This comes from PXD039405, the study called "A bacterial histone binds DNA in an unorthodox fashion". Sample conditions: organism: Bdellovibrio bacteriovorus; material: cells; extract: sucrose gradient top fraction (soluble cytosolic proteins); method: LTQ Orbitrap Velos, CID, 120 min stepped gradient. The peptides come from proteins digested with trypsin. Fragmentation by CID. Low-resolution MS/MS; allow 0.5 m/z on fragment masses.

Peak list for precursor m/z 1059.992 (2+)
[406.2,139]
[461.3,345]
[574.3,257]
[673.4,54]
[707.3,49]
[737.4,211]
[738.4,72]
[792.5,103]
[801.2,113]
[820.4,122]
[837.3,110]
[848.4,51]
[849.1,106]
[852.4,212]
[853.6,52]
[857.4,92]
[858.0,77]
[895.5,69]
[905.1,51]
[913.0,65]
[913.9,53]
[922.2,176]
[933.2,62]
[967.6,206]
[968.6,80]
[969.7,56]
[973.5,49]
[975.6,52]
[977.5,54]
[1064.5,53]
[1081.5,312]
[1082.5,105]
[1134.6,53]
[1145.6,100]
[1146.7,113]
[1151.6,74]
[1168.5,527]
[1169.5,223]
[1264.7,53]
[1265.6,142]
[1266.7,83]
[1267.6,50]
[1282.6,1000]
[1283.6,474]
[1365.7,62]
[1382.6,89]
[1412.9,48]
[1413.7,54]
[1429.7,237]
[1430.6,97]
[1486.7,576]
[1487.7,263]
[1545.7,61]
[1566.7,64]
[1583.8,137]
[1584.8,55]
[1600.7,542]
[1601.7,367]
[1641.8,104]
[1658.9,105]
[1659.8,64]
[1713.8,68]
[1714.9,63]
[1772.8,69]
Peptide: YLEINGFNSNDDYINTAR (99%)
Modifications: none | Calculated mass: 2117.9654 Da | Share of listed intensity explained: 86% | Bond coverage: 14 of 17 | Protein: KAP NTPase domain-containing protein (Bd0194, Q6MR98) | Position in protein: 696-713 | Species: Bdellovibrio bacteriovorus | Stretches of unproven order: Y1-L2, T16-R18
Peaks accounted for:
b3	406.2
y4	461.3
y5	574.3
b6-NH3	673.4
y6	737.4
y6 iso1	738.4
y14 2+	801.2
b7-NH3	820.4
b7	837.3
y15-H2O 2+	848.4
y7	852.4
y7 iso1	853.6
y15 2+	857.4
y16-H2O 2+	913.0
y16 2+	922.2
y8	967.6
y8 iso1	968.6
y9-NH3	1064.5
y9	1081.5
y9 iso1	1082.5
b10-H2O	1134.6
y10-NH3	1151.6
y10	1168.5
y10 iso1	1169.5
y11-NH3	1265.6
y11-NH3 iso1	1266.7
y11	1282.6
y11 iso1	1283.6
b12-NH3	1365.7
b12	1382.6
y12	1429.7
y12 iso1	1430.6
y13	1486.7
y13 iso1	1487.7
b13	1545.7
y14-NH3	1583.8
y14-NH3 iso1	1584.8
y14	1600.7
y14 iso1	1601.7
b14	1658.9
b14 iso1	1659.8
y15	1713.8
y15 iso1	1714.9
b15	1772.8